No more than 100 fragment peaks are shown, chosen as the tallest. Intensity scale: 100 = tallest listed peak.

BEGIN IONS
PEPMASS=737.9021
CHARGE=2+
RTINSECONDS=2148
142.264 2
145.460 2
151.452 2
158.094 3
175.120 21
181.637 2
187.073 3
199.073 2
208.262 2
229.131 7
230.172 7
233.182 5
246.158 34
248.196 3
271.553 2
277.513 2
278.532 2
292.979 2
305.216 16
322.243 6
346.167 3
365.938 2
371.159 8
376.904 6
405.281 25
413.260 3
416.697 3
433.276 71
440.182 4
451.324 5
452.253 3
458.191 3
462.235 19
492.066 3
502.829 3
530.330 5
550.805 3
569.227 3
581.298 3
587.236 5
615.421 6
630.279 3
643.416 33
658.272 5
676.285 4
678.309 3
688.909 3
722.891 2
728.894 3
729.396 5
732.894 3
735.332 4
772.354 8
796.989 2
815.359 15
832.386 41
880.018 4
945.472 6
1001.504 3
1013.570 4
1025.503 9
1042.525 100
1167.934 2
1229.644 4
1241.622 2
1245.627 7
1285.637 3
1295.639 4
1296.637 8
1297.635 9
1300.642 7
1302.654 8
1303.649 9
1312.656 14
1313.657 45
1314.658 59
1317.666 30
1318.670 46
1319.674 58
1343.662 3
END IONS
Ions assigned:
- y1 +R, 175.120
- y2 +A, 246.158
- y4 +SE, 462.235
- y6 +SE, 678.309
- y7 +G, 735.332
- y8 +P, 832.386
- y8^2, 416.697
- y9 +L, 945.472
- y10 +P, 1042.525
- b1 +(+304.21)-Q, 433.276
- b2 +P, 530.330
- b3 +L, 643.416
- b7, 1013.570
- b9 +SE, 1229.644
- y1-NH3, 158.094
- y2-NH3, 229.131
- y8-NH3, 815.359
- y10-NH3, 1025.503
- a1, 405.281
- a3, 615.421
- precursor-H2O^2, 728.894
- internal PGSE, 371.159
- internal PLPGS, 452.253
- internal PGSES, 458.191
- internal PLPGSE, 581.298
- internal PGSESE, 587.236
- whole tag, 305.216
- precursor-H2O^2+i, 729.396
Match: (+304.21)-QPLPGSESEAR
Estimated probability: 99%
Competing matches: none found
Mods: a TMTpro tag on the N-terminus
Molecular formula: C56[13C]7H104N16[15N]2O22
Precursor error: +10.1 ppm
Explained intensity: 52%
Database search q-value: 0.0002
Protein match: GPI ethanolamine phosphate transferase 3, catalytic subunit (Pigo, Q9JJI6)
Species: Mus musculus
Observed mass: 1473.790 Da
Residues whose order the peaks leave open: S6-E7, S8-E9

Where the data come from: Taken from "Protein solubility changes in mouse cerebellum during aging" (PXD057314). This sample is of Mus musculus origin. Sample details: run type: fraction series; material: cerebellum; fraction: 42. The digest was prepared with trypsin. Recorded with HCD fragmentation (instrument: Orbitrap Exploris 480).